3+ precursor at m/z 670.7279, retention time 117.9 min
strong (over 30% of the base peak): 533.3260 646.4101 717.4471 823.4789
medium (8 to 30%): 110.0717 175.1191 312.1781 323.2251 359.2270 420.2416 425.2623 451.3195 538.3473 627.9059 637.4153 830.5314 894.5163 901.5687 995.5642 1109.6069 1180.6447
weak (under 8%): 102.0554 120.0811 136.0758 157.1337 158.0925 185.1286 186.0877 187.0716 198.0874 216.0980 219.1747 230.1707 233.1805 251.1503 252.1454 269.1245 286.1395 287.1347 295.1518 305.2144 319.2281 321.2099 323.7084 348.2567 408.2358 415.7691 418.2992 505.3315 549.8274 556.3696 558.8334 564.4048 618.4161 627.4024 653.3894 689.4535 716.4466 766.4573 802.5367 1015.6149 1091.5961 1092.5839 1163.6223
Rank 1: [TMTpro]-DLIALANTAGEVLLHR, 0.99
Modified residues: a TMTpro tag on the N-terminus
Calculated monoisotopic mass: 2009.1594 Da
Explained intensity: 82%
Source protein: Anaphase-promoting complex subunit 4 (ANAPC4, Q9UJX5)
Neutral mass: 2009.162 Da
Order taken from the database: none
Peaks accounted for:
y1 +R: 175.1191
y2 +H: 312.1781
y3 +L: 425.2623
y4 +L: 538.3473
y5 +V: 637.4153
y6 +E: 766.4573
y7 +G: 823.4789
y8 +A: 894.5163
y9 +T: 995.5642
y10 +N: 1109.6069
y11 +A: 1180.6447
b1 +[TMTpro]-D: 420.2416
b2 +L: 533.3260
b3 +I: 646.4101
b4 +A: 717.4471
b5 +L: 830.5314
b6 +A: 901.5687
b7 +N: 1015.6149
y1-17: 158.0925
y2-17: 295.1518
y3-17: 408.2358
y10-18: 1091.5961
y10-17: 1092.5839
y11-17: 1163.6223
a2: 505.3315
a3: 618.4161
a4: 689.4535
a5: 802.5367
int IA-28: 157.1337
int IA: 185.1286
int AN: 186.0877
int GE: 187.0716
int NT-18: 198.0874
int NT: 216.0980
int LH: 251.1503
int ANT-18: 269.1245
int GEV: 286.1395
int ANT: 287.1347
immonium E: 102.0554
immonium H: 110.0717
tag ion: 305.2144

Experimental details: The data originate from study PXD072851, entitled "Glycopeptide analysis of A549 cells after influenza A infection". Host proteins cross-linked to influenza A haemagglutinin were knocked down by siRNA in A549 cells, and the effect on the host proteome and on haemagglutinin glycosylation after infection was measured. Full proteome and glycopeptide-enriched samples were TMT-labelled, pooled and pre-fractionated before LC-MS/MS; these runs are full-proteome fractions of one TMT set. Proteins were digested with trypsin. How were the ions fragmented? By HCD.